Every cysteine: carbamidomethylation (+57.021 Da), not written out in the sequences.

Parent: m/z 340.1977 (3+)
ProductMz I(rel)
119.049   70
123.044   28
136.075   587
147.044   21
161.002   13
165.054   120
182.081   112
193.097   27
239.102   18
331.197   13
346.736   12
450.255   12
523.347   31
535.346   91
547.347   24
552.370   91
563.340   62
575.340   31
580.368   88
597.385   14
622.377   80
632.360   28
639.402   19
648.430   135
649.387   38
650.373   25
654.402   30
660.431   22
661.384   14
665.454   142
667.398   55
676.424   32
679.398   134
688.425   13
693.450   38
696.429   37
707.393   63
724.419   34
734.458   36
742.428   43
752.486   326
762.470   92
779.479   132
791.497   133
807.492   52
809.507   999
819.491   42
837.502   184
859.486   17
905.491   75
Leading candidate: LPRRGLSGY (prob. 99%)
Calculated mass: 1017.5720 Da | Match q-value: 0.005 | From protein: NADH dehydrogenase [ubiquinone] 1 alpha subcomplex subunit 13 (NDUFA13, Q9P0J0) | Measured neutral mass: 1017.571 Da | Order not shown by the fragments: P2-R4
Ions assigned: a8 at 809.507 | immonium Y at 136.075 | b8 at 837.502 | a6 at 665.454 | y1 at 182.081 | b7-H2O at 762.470 | a5 at 552.370 | b5 at 580.368 | y8 at 905.491 | b5-NH3 at 563.340 | internal PRRGLS at 667.398 | b8-H2O at 819.491 | b6 at 693.450 | b6-NH3 at 676.424 | b4 at 523.347 | y2 at 239.102

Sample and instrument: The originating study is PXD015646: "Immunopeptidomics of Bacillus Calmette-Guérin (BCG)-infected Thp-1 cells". Experimental condition: organism: Homo sapiens infected with Mycobacterium bovis BCG; strain: THP-1; material: macrophage-like cells (PMA-differentiated); treatment: infection with BCG-GFP; extract: HLA class I-bound peptides (W6/32 immunoprecipitation); fraction: pooled even HPLC fractions. Measurement was carried out with no protease digestion. The instrument used was Orbitrap Fusion Lumos.